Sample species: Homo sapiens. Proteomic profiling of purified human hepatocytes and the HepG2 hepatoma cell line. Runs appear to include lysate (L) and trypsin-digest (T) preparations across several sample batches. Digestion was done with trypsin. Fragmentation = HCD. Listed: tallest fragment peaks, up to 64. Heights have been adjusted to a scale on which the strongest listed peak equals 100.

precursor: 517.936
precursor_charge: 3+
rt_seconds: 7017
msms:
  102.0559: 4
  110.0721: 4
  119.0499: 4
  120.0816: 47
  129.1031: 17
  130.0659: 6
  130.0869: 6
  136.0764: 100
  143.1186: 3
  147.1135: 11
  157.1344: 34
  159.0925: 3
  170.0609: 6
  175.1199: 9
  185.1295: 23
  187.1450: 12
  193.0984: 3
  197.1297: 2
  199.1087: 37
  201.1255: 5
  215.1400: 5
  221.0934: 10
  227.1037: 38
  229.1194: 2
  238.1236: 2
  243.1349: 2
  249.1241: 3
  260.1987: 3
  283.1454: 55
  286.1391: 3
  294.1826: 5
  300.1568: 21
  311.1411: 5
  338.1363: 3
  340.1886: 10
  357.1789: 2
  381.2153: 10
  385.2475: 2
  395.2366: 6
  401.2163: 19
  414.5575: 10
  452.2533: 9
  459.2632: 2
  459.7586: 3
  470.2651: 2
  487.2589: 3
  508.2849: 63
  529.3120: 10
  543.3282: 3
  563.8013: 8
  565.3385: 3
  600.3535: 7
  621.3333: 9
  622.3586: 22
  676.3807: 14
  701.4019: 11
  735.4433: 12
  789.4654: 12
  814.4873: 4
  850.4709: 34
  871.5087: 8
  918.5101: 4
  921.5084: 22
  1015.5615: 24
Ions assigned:
y1 +R	175.1199
y3 +PE	401.2163
y4 +K	529.3120
y5 +F	676.3807
y6 +L	789.4654
y6²⁺	395.2366
y7 +E	918.5101
y7²⁺	459.7586
y8 +P	1015.5615
y8²⁺	508.2849
y10²⁺ +PE	621.3333
y10³⁺	414.5575
b2 +YF	311.1411
y9-H2O²⁺	563.8013
a2	283.1454
int PE-CO	199.1087
int EL-CO	215.1400
int PE	227.1037
int EL	243.1349
int PEL	340.1886
int PELF	487.2589
Imm-E	102.0559
Imm-F	120.0816
Imm-Y	136.0764
Suggested sequence: YFPEPELFKPER (0.99)
Modified residues: none; Formula: C75H106N16O20; Matched intensity: 59%; Protein's organism: Homo sapiens; Precursor neutral mass: 1550.786 Da